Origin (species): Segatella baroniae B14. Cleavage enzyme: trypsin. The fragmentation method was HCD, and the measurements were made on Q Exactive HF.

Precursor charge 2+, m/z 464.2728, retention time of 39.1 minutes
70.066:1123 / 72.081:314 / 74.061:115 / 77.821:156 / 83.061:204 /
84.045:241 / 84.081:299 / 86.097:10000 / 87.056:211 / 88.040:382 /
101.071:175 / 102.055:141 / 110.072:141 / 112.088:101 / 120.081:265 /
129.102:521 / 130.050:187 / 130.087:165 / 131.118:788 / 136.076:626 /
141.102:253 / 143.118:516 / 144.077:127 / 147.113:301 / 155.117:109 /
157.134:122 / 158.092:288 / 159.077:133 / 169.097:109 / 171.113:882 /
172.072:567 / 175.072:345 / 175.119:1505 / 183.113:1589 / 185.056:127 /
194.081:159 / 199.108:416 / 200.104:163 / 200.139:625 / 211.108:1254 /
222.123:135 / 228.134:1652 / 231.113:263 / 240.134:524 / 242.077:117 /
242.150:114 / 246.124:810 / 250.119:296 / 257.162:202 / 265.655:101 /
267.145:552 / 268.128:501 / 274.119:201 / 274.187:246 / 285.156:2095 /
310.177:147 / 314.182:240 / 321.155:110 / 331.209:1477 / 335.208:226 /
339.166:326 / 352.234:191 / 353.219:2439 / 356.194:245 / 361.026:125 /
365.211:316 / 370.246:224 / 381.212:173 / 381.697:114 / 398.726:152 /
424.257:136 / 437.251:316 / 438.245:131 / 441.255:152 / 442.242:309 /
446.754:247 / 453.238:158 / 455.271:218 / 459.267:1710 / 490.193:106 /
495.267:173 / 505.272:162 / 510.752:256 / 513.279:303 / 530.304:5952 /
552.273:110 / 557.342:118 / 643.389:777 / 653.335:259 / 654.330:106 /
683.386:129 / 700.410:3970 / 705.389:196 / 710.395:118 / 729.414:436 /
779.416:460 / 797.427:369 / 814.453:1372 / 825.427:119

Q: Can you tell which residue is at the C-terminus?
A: Residue: arginine (R).

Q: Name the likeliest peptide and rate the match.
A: LNGLAQGVR
Conf.: 0.99

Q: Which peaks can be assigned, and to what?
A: Imm-L/I = 86.097, y5 = 530.304, y7 = 700.410, b3 = 285.156, y4 = 459.267, b2 = 228.134, y1 = 175.119, y3 = 331.209, y8 = 814.453, b2-NH3 = 211.108, int. GL = 171.113, y6 = 643.389, a2 = 200.139, int. NG = 172.072, b3-H2O = 267.145, int. GL-CO = 143.118, b3-NH3 = 268.128, y8-NH3 = 797.427, Imm-V = 72.081, y4-NH3 = 442.242, y5-NH3 = 513.279, y1-NH3 = 158.092, y2 = 274.187, int. NGLA = 356.194, Imm-Q-NH3 = 84.045, y3-NH3 = 314.182, precursor-H2O^2 = 455.271, Imm-N = 87.056, a3 = 257.162, Imm-Q = 101.071, b4-NH3 = 381.212, int. AQ = 200.104, y4-H2O = 441.255, y7-NH3 = 683.386, int. NG-CO = 144.077, int. GLA = 242.150, Imm-R-NH3 = 112.088, y5^2 = 265.655

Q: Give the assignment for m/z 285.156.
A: That peak, m/z 285.156, is b3: the first 3 residues (LNG), charge 1+.

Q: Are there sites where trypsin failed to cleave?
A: None present.